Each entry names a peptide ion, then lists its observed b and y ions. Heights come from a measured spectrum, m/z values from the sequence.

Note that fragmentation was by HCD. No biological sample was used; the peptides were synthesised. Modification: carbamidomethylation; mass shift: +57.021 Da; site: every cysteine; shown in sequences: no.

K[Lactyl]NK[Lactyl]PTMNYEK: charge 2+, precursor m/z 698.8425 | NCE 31
147.113	31	y1
276.155	19	y2
315.166	100	b2
422.715	3	b6 2+
439.219	21	y3
515.282	39	b3
541.763	5	y8 2+
553.262	21	y4
612.335	4	b4
684.302	14	y5
713.383	6	b5
785.350	20	y6
844.423	5	b6
882.403	74	y7
958.466	3	b7
1082.519	20	y8
1121.530	22	b8
1196.562	7	y9

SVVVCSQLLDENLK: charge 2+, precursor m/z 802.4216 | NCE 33
147.113	100	y1
187.108	26	b2
286.176	23	b3
374.240	6	y3
385.245	7	b4
503.282	5	y4
618.309	9	y5
731.393	8	y6
844.477	9	y7
1059.568	17	y9
1219.599	20	y10
1318.667	11	y11
1417.736	8	y12

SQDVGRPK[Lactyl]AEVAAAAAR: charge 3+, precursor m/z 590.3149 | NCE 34
175.119	13	y1
216.098	22	b2
246.156	1	y2
317.193	3	y3
331.125	14	b3
388.230	8	y4
430.193	1	b4
459.267	13	y5
530.305	21	y6
563.814	5	y11 2+
570.786	2	b10 2+
620.320	2	b11 2+
629.373	9	y7
641.865	2	y12 2+
643.316	3	b6
655.839	1	b12 2+
670.376	37	y13 2+
719.910	36	y14 2+
758.416	5	y8
777.423	100	y15 2+
829.453	5	y9
940.485	1	b8
1011.522	2	b9
1029.569	1	y10
1126.621	10	y11
1140.564	4	b10
1381.707	1	b13

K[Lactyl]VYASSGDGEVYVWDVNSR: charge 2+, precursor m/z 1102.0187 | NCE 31
175.119	100	y1
262.151	21	y2
300.192	55	b2
376.194	21	y3
463.255	57	b3
475.262	25	y4
534.292	14	b4
590.289	33	y5
662.320	6	y11 2+
776.369	48	y6
875.437	27	y7
971.447	10	b17 2+
1038.500	69	y8
1066.469	35	b10
1266.611	4	y10
1323.633	29	y11
1495.681	42	y13
1582.713	37	y14
1669.745	2	y15

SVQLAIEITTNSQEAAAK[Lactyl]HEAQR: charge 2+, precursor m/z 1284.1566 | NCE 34
175.119	31	y1
187.108	23	b2
303.178	11	y2
315.166	100	b3
374.215	32	y3
428.250	55	b4
499.287	57	b5
503.257	26	y4
612.372	36	b6
640.316	58	y5
741.414	26	b7
840.432	25	y6
911.469	43	y7
982.506	26	y8
1053.544	51	y9
1182.586	31	y10
1310.645	17	y11
1397.677	38	y12
1511.720	35	y13
1612.767	42	y14
1713.815	73	y15
1826.899	28	y16
1955.942	31	y17

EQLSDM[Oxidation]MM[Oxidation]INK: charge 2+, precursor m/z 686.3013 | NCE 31
147.113	29	y1
258.108	100	b2
261.156	27	y2
371.193	9	b3
374.240	9	y3
458.225	6	b4
521.275	9	y4
799.351	16	y6
914.378	19	y7
1001.410	34	y8
1114.494	14	y9
1225.490	1	b10

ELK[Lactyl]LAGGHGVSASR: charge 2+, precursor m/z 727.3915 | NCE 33
175.119	12	y1
243.134	2	b2
262.151	4	y2
333.188	3	y3
357.188	3	y7 2+
385.699	2	y8 2+
414.210	6	y9 2+
420.220	12	y4
443.250	47	b3
449.728	10	y10 2+
506.270	10	y11 2+
519.289	4	y5
556.334	3	b4
576.310	21	y6
606.328	23	y12 2+
627.371	1	b5
662.870	7	y13 2+
684.393	1	b6
713.369	13	y7
770.390	13	y8
827.412	71	y9
878.473	2	b8
898.449	100	y10
935.495	2	b9
1011.533	69	y11
1034.563	1	b10
1121.595	1	b11
1211.649	15	y12
1279.664	1	b13
1324.733	1	y13

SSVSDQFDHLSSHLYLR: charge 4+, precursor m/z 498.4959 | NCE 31
175.071	52	b2
175.119	100	y1
274.140	4	b3
282.679	2	y4 2+
288.203	32	y2
351.208	21	y5 2+
361.172	4	b4
394.724	11	y6 2+
438.240	13	y7 2+
451.266	39	y3
463.242	6	y11 3+
494.782	12	y8 2+
505.928	20	y12 3+
544.271	46	y13 3+
563.312	33	y9 2+
564.350	65	y4
568.594	7	b15 3+
573.281	64	y14 3+
606.304	10	y15 3+
620.825	28	y10 2+
694.359	32	y11 2+
701.409	18	y5
758.389	4	y12 2+
788.441	8	y6
815.902	22	y13 2+
859.418	93	y14 2+
875.473	38	y7
988.557	18	y8
1125.616	8	y9
1240.643	1	y10

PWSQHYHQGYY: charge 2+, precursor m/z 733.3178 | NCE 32
182.081	32	y1
284.139	100	b2
318.648	1	b5 2+
345.145	25	y2
371.171	23	b3
400.180	1	b6 2+
402.166	6	y3
468.709	21	b7 2+
484.206	7	y7 2+
499.230	13	b4
530.225	18	y4
532.738	39	b8 2+
548.236	4	y8 2+
561.249	57	b9 2+
591.752	7	y9 2+
636.289	24	b5
642.781	19	b10 2+
667.283	43	y5
684.791	15	y10 2+
799.352	27	b6
830.347	20	y6
936.411	29	b7
967.406	30	y7
1064.470	5	b8
1095.464	4	y8
1121.491	8	b9
1182.496	49	y9
1284.554	2	b10
1368.576	11	y10

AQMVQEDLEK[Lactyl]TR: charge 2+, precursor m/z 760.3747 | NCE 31
175.119	44	y1
200.103	100	b2
276.167	12	y2
331.143	48	b3
417.222	1	y6 2+
476.283	14	y3
558.270	1	b5
605.325	9	y4
673.319	3	b11 2+
687.313	3	b6
718.409	13	y5
802.340	1	b7
833.436	18	y6
915.424	2	b8
962.479	18	y7
1044.467	2	b9
1090.537	56	y8
1189.606	26	y9
1320.646	23	y10

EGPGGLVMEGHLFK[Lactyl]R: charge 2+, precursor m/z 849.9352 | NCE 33
175.119	21	y1
187.071	2	b2
341.146	1	b4
375.235	9	y2
398.167	6	b5
479.759	2	y7 2+
511.251	11	b6
522.303	21	y3
545.279	4	y8 2+
594.813	6	y9 2+
610.320	7	b7
635.388	18	y4
651.355	4	y10 2+
679.866	5	y11 2+
708.377	3	y12 2+
741.360	2	b8
756.903	22	y13 2+
772.446	14	y5
785.414	7	y14 2+
829.468	50	y6
870.403	1	b9
958.510	41	y7
1064.483	2	b11
1089.551	100	y8
1188.619	72	y9
1301.703	15	y10
1358.725	12	y11
1415.746	12	y12
1512.799	1	y13

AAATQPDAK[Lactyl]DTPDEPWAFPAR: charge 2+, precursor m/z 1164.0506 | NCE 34
143.081	33	b2
175.119	25	y1
214.119	32	b3
315.166	27	b4
343.209	74	y3
443.225	7	b5
490.277	37	y4
561.314	16	y5
747.394	5	y6
844.446	87	y7
942.942	6	y16 2+
973.489	64	y8
1088.516	4	y9
1185.569	100	y10
1286.616	59	y11
1401.643	49	y12
1601.759	18	y13
1672.797	16	y14
1787.823	5	y15
1884.876	53	y16

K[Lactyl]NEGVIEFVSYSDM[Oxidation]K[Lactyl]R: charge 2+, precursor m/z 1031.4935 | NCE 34
175.119	51	y1
315.166	100	b2
444.209	25	b3
501.230	17	b4
522.270	9	y3
600.299	16	b5
724.329	10	y5
974.425	20	y7
1073.493	22	y8
1220.562	26	y9
1349.604	31	y10
1462.688	24	y11

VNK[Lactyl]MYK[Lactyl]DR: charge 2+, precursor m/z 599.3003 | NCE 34
175.119	18	y1
214.119	12	b2
273.141	1	b4 2+
414.235	11	b3
490.262	16	y3
492.745	6	y6 2+
545.275	3	b4
653.325	65	y4
784.366	100	y5
984.482	27	y6